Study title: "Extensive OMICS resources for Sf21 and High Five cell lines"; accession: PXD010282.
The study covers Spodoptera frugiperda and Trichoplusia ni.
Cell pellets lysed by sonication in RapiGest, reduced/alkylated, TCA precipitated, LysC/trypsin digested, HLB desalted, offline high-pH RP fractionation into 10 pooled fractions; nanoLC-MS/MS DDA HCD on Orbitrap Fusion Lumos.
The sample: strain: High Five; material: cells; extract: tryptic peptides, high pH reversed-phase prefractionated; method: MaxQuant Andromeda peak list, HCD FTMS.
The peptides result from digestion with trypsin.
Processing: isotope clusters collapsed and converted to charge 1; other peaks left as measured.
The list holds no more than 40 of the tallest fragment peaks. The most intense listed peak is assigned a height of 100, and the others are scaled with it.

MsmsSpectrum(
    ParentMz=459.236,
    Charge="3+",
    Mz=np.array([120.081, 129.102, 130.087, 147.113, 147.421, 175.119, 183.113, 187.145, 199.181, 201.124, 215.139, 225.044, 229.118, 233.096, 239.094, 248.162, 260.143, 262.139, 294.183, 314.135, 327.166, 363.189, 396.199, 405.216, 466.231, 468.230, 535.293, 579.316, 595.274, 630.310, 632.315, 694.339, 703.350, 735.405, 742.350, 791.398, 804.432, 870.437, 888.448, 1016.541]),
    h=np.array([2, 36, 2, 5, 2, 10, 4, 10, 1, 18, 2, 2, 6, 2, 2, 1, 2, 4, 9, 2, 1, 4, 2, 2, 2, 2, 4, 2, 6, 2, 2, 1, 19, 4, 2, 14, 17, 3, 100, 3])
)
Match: VEMKPPDGVEFK
Reliability: 99%
Molecular formula: C62H98N14O19S | Theoretical neutral mass: 1374.6853 Da | Cleavages seen: 8 of 11
Explained peaks: {"147.113": "y1", "294.183": "y2", "579.316": "y5", "694.339": "y6", "791.398": "y7", "396.199": "y7 2+", "888.448": "y8", "1016.541": "y9", "229.118": "b2", "129.102": "y1-H2O", "130.087": "y1-NH3", "405.216": "y3-H2O", "870.437": "y8-H2O", "630.310": "y11-NH3 2+", "468.230": "b9-H2O 2+", "201.124": "a2", "260.143": "internal-MK", "466.231": "internal-PPDGV", "595.274": "internal-PPDGVE", "120.081": "F immonium"}